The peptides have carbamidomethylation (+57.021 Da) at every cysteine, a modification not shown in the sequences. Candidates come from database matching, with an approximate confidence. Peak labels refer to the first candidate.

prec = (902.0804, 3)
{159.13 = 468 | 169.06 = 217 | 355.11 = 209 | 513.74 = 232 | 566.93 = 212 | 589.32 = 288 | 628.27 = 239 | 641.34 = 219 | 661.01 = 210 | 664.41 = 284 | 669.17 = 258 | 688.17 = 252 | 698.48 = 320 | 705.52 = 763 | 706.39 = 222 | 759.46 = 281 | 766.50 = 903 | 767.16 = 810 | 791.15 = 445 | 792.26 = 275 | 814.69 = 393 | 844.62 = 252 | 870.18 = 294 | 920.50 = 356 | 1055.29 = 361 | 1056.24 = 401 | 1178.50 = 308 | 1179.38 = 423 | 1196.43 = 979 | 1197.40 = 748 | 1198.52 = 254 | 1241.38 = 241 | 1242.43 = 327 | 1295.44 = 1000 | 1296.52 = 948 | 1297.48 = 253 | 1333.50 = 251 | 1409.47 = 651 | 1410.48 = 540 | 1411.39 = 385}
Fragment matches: 628.27 y5, 791.15 y6, 1055.29 y8, 1241.38 y9, 1409.47 y11, 705.52 y11^2+, 669.17 b6, 1196.43 b11, 1295.44 b12, 688.17 b13-18^2+ or b13-17^2+, 159.13 immonium W, 792.26 y6 isotope, 1197.40 b11 isotope, 1296.52 b12 isotope, 1410.48 y11 isotope
Top candidate: ETMVAHPTLSEVPAWTYYHVDEE [0.90]
Modified residues: none | Elemental formula: C122H174N28O40S | Intensity explained: 50% | Cleavages seen: 7 of 22 | From protein: Pyridine nucleotide-disulfide oxidoreductase (HMPREF0389_00598, D6GPH8) | Protein positions: 482-504 | Measured neutral mass: 2703.219 Da

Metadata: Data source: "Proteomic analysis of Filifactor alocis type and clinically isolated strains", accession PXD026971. Sample species: Filifactor alocis. The sample: material: cells; medium: fastidious anaerobe agar; time: 3 days; extract: tryptic digest (PreOmics iST). The digest was prepared with trypsin. Acquisition: HCD on Orbitrap Fusion. The fragment scans are low resolution (about ±0.5 m/z).